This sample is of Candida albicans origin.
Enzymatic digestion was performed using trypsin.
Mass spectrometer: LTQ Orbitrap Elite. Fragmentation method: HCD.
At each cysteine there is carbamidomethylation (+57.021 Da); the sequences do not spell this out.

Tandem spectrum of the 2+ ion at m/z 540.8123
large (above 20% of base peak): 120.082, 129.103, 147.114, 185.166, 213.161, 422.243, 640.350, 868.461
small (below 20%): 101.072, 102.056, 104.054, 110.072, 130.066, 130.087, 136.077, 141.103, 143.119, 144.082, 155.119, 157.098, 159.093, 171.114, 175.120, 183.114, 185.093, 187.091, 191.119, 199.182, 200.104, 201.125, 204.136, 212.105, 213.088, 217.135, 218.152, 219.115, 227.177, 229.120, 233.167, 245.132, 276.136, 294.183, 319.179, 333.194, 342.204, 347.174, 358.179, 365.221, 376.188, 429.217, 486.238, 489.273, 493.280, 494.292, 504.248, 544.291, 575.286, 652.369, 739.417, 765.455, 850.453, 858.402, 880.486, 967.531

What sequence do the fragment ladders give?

Precursor m/z = 540.8123, charge = 2+, neutral mass = 1079.610 Da.

With water plus a proton (19.018) as the starting point, the y ladder from the C-terminus reads:
y1 147.114: +128.096 = K
y2 294.183: +147.069 = F
y3 365.221: +71.038 = A
y4 422.243: +57.022 = G
y5 493.280: +71.037 = A
y6 640.350: +147.070 = F
y7 739.417: +99.067 = V
y8 868.461: +129.044 = E
y9 967.531: +99.070 = V
Spacing between the final y ion and MH+: 113.09 = L/I

The b-ion series, read from the N-terminus, with a start of 1.007 (one proton):
b2 213.161: +212.154 = a gap that could be L/I + V
b3 342.204: +129.043 = E

So the match is IVEVFAGAFK, and its mass works out to 1079.602 Da. The steps do not tell L from I, so the letters chosen there are not shown by the ladders.

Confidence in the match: near certain
Ion assignments:
ion	m/z
E immonium	102.056
F immonium	120.082
y1-H2O	129.103
y1-NH3	130.087
y1	147.114
a2	185.166
int FA-CO	191.119
int AGA	200.104
int VE-CO	201.125
b2	213.161
int FA	219.115
int VE	229.120
int FAG	276.136
y2	294.183
b3	342.204
int FAGA	347.174
int EVF-H2O	358.179
y3	365.221
int EVF	376.188
y4	422.243
y5	493.280
y6	640.350
y7	739.417
y8-H2O	850.453
y8	868.461
y9	967.531